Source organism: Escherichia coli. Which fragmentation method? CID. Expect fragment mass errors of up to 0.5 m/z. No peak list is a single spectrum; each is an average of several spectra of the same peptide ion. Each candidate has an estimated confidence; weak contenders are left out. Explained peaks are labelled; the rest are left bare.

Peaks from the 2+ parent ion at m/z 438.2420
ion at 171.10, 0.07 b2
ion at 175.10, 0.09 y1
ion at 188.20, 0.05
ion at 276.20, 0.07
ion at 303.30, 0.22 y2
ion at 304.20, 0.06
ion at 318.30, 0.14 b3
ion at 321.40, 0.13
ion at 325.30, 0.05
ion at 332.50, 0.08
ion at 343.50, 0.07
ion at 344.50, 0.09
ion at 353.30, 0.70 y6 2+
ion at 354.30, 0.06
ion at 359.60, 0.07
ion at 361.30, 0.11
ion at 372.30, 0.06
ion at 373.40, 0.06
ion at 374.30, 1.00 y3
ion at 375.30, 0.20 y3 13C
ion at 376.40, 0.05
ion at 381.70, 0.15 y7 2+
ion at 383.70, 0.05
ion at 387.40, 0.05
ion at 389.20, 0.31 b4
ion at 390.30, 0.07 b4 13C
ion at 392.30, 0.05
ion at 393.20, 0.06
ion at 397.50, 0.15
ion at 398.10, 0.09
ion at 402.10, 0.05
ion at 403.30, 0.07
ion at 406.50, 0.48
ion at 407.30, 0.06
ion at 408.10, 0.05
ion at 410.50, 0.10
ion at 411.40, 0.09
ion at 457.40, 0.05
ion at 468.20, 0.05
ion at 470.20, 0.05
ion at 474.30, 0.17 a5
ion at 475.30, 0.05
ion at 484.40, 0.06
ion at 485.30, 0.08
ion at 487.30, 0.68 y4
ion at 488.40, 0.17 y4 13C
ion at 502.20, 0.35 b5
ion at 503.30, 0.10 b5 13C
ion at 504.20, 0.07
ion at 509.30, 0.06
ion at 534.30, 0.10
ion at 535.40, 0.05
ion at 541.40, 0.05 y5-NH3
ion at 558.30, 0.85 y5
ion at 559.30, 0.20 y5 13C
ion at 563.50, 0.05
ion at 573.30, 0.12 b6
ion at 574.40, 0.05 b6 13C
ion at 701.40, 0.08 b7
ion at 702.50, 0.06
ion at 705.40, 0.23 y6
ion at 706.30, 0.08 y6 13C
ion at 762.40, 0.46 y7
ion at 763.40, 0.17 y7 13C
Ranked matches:
- IGM[+15.9949]ALAQR (99%)
Modifications: oxidation on M3; Chemical formula: C36H66N12O11S; Theoretical neutral mass: 874.4695 Da; Share of listed intensity explained: 69%; Protein: Glyoxylate/hydroxypyruvate reductase B (ghrB, P37666); Residues: 156-163; Protein's organism: Escherichia coli